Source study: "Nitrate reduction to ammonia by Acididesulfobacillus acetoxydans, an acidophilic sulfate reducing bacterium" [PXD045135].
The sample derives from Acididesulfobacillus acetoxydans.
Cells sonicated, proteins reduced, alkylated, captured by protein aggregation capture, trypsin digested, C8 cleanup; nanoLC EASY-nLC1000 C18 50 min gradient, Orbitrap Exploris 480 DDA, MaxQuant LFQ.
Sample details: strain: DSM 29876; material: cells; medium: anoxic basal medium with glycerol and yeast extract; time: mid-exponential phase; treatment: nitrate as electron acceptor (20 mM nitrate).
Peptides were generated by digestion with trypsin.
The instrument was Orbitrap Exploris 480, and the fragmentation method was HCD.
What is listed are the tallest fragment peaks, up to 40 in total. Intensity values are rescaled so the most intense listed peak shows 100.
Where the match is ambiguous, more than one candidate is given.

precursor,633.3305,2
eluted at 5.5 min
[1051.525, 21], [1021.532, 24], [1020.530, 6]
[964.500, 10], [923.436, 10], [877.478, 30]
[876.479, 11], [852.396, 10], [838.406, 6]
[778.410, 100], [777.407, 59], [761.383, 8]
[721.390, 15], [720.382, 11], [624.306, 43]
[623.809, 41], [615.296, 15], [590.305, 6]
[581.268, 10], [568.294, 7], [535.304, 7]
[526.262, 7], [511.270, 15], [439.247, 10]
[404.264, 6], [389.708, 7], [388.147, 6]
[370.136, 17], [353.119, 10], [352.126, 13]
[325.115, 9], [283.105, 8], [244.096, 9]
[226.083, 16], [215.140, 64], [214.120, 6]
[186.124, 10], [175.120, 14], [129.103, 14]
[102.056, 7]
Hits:
* NVEKHEDAKPV, 60%
* anything else, 40%
Measured neutral mass: 1264.646 Da
Marked peaks: 215.140 y2, 214.120 b2, 852.396 b7, 923.436 b8, 1051.525 b9, 526.262 b9++, 777.407 y7-H2O, 590.305 b5-H2O, 186.124 a2, 102.056 imm. E